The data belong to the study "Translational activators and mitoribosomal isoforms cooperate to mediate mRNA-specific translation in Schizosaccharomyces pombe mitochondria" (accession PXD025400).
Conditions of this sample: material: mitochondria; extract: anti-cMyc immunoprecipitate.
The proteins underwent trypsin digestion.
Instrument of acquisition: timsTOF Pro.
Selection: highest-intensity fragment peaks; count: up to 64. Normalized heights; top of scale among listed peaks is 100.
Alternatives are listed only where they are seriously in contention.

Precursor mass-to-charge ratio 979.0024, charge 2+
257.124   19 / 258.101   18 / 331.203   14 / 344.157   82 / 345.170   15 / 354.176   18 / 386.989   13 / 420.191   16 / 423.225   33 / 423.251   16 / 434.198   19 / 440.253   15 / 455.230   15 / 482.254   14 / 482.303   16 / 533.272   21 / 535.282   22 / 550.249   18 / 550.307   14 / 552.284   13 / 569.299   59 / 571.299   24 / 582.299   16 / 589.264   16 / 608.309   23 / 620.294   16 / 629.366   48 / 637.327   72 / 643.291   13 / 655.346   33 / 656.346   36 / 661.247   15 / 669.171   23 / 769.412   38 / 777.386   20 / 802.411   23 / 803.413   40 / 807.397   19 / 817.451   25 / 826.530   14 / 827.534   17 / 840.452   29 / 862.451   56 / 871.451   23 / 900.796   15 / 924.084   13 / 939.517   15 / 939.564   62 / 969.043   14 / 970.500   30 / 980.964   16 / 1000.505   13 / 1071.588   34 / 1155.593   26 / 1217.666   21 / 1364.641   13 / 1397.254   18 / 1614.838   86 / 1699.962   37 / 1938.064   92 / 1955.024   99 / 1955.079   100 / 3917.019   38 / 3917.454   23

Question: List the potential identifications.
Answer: SQQPTLFSEVASLSSTFK
ID confidence: firm, 99%

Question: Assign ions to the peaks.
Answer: 482.25 y4 | 569.30 y5 | 769.41 y7 | 840.45 y8 | 939.52 y9 | 1155.59 y11 | 871.45 y16^2 | 344.16 b3 | 655.35 b6 | 802.41 b7 | 862.45 y16-H2O^2 | 637.33 b6-H2O | 970.50 precursor-NH3^2 | 354.18 internal QQP | 440.25 internal QPTL

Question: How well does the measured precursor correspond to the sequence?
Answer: Error in ppm: +3.2 (calculated m/z 978.9993).

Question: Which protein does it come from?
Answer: ATP-dependent RNA helicase mss116, mitochondrial (mss116, O13622), residues 33 to 50.

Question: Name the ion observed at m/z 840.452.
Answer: m/z 840.452, ion y8, the last 8 residues (ASLSSTFK), charge 1+.